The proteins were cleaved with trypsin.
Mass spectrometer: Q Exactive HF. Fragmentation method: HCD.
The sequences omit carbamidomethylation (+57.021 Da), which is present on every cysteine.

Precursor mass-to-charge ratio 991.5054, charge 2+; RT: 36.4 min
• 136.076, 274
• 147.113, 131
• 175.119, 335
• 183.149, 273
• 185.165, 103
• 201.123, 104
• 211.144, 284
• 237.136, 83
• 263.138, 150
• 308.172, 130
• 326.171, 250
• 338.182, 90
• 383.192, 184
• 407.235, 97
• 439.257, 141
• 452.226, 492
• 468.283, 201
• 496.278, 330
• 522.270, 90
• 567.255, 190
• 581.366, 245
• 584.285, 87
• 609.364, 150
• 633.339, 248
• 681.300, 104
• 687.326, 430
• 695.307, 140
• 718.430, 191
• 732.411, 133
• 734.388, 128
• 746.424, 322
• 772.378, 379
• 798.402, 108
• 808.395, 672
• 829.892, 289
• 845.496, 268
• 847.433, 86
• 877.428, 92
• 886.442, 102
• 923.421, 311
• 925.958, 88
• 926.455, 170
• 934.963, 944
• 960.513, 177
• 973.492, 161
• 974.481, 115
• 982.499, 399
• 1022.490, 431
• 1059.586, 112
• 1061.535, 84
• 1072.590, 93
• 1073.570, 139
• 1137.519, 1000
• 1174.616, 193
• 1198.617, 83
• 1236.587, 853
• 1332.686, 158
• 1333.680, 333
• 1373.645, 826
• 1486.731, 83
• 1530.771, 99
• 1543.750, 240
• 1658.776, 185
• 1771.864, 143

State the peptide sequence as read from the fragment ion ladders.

Converting the precursor at m/z 991.5054 (2+) to neutral mass gives 1980.996 Da.

From a start of water plus a proton (19.018), the y ions read from the C-terminal end:
y1 175.119: +156.101 = R
y2 338.182: +163.063 = Y
y3 452.226: +114.044 = N
y4 567.255: +115.029 = D
y5 695.307: +128.052 = Q
y6 808.395: +113.088 = L/I
y7 923.421: +115.026 = D
y8 1022.490: +99.069 = V
y9 1137.519: +115.029 = D
y10 1236.587: +99.068 = V
y11 1373.645: +137.058 = H
y12 1486.731: +113.086 = L/I
y13 1543.750: +57.019 = G
y14 1658.776: +115.026 = D
y15 1771.864: +113.088 = L/I
The gap from the last y ion to the whole peptide (MH+) is 210.14, which corresponds to possibly L/I + P (order not shown)

b ladder from the N-terminus, baseline proton = 1.007:
b2 211.144: +210.137 = possibly L/I + P (order not shown)
b4 439.257: +228.113 = possibly D + L/I, or E + V, or M + P (order not shown)
b5 496.278: +57.021 = G
b6 609.364: +113.086 = L/I
b7 746.424: +137.060 = H
b8 845.496: +99.072 = V
b9 960.513: +115.017 = D
b10 1059.586: +99.073 = V
b11 1174.616: +115.030 = D
b ion 1530.771: +356.155 = an unresolved gap
Remaining mass between the last b ion and MH+ - H2O: 433.22 = an unresolved gap

These steps get as far as [210.137 Da]LDGLHVDVDLQDNYR, leaving the gaps open. L stands for leucine or isoleucine, which have the same mass.

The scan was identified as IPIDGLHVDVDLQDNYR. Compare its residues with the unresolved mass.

210.137: IP, 210.137 by calculation
Calculated mass 1980.991 Da; observed 1980.996 Da.

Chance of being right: 99%
Peak labels:
- 136.08: immonium Y
- 175.12: y1
- 183.15: a2
- 211.14: b2
- 237.14: int HV
- 308.17: int GLH
- 326.17: int PID
- 338.18: y2
- 383.19: int PIDG
- 439.26: b4
- 452.23: y3
- 468.28: a5
- 496.28: b5
- 567.26: y4
- 581.37: a6
- 609.36: b6
- 633.34: int PIDGLH
- 687.33: y11^2+
- 695.31: y5
- 718.43: a7
- 746.42: b7
- 772.38: y13^2+
- 808.40: y6
- 829.89: y14^2+
- 845.50: b8
- 877.43: y15-18^2+
- 886.44: y15^2+
- 923.42: y7
- 925.96: y16-18^2+
- 926.46: y16-17^2+
- 934.96: y16^2+
- 960.51: b9
- 982.50: precursor-18^2+
- 1022.49: y8
- 1059.59: b10
- 1137.52: y9
- 1174.62: b11
- 1236.59: y10
- 1373.65: y11
- 1486.73: y12
- 1530.77: b14
- 1543.75: y13
- 1658.78: y14
- 1771.86: y15